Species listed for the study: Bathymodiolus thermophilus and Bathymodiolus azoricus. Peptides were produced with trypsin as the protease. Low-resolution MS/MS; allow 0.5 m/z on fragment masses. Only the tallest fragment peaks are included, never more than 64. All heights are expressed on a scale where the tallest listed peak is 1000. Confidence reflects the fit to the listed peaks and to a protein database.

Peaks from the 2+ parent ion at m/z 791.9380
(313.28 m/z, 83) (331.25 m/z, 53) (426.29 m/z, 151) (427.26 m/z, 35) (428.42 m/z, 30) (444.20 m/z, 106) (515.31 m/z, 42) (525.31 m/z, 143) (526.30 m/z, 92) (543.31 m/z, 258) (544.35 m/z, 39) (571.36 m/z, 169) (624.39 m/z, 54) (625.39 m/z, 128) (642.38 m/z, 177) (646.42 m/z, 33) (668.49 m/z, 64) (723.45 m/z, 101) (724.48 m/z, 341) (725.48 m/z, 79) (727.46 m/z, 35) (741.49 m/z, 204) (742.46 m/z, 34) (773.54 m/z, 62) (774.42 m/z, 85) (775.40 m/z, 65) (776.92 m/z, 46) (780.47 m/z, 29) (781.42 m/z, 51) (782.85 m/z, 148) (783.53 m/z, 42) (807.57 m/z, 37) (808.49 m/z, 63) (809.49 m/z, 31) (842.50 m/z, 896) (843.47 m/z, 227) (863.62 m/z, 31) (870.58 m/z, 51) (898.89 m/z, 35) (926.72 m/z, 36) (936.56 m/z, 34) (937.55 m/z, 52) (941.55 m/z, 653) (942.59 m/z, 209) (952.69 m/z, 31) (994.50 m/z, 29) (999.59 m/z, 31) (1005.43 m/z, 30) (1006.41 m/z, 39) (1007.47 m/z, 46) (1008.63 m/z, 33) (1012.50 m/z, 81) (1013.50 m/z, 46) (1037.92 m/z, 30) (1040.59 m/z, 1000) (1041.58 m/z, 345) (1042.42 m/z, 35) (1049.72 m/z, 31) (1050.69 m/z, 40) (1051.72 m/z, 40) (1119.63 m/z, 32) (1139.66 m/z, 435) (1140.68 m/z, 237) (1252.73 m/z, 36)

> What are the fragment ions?
* 646.42 = y6
* 842.50 = y8 +PV
* 941.55 = y9 +V
* 1040.59 = y10 +V
* 1139.66 = y11 +V
* 1252.73 = y12 +L
* 331.25 = b3 +DNT
* 444.20 = b4 +L
* 543.31 = b5 +V
* 642.38 = b6 +V
* 741.49 = b7 +V
* 937.55 = b9 +PV
* 1050.69 = b10 +L
* 727.46 = y7-18
* 313.28 = b3-18
* 426.29 = b4-18
* 525.31 = b5-18
* 624.39 = b6-18
* 625.39 = b6-17
* 723.45 = b7-18
* 724.48 = b7-17
* 782.85 = precursor-18^2
* 544.35 = b5 13C
* 725.48 = b7-17 13C
* 742.46 = b7 13C
* 843.47 = y8 13C
* 942.59 = y9 13C
* 1041.58 = y10 13C
* 1140.68 = y11 13C

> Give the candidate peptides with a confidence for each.
DNTLVVVPVLEGEAK (99%)

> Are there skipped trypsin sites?
Missed cleavages: none.